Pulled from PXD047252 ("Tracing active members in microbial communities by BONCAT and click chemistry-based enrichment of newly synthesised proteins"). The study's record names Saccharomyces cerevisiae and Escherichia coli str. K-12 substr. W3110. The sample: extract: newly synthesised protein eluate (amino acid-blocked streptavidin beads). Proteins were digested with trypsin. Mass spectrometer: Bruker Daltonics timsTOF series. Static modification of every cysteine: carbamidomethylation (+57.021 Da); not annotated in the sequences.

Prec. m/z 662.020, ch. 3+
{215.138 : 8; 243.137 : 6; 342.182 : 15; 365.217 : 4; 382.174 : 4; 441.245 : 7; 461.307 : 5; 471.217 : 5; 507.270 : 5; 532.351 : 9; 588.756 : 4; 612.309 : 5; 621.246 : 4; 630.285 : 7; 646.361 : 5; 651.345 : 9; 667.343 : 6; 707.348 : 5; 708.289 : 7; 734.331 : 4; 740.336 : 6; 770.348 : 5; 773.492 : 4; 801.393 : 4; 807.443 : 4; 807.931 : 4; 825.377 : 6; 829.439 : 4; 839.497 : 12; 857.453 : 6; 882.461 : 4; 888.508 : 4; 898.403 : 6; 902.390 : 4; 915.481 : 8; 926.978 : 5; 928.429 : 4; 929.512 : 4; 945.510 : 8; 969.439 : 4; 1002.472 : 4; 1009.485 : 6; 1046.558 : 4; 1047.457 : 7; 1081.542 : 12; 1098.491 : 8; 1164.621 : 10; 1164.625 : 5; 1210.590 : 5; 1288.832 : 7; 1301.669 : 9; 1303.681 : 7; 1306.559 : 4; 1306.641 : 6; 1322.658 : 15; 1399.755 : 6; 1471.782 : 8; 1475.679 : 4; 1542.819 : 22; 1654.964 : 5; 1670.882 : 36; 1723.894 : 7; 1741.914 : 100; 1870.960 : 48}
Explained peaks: 461.307 y4; 532.351 y5 +A; 773.492 y7 +QL; 888.508 y8 +D; 1164.625 y10 +FE; 1301.669 y11 +H; 651.345 y11++; 1471.782 y13 +AV; 1542.819 y14 +A; 807.443 y15++ +A; 1670.882 y16 +G; 1741.914 y17 +A; 1870.960 y18 +E; 243.137 b2 +IE; 1723.894 y17-H2O; 926.978 y18-H2O++; 215.138 a2
What it could be:
* IEAGAAAVHFEDQLASVKK (confidence 0.99)
Modifications: none
Chemical formula: C88H142N24O28
Calculated mass: 1983.0425 Da
Explained intensity: 50%
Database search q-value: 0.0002
Cleavage: one end was not made by the enzyme
Residues whose order the peaks leave open: A7-V8, F10-E11, Q13-L14, S16-K19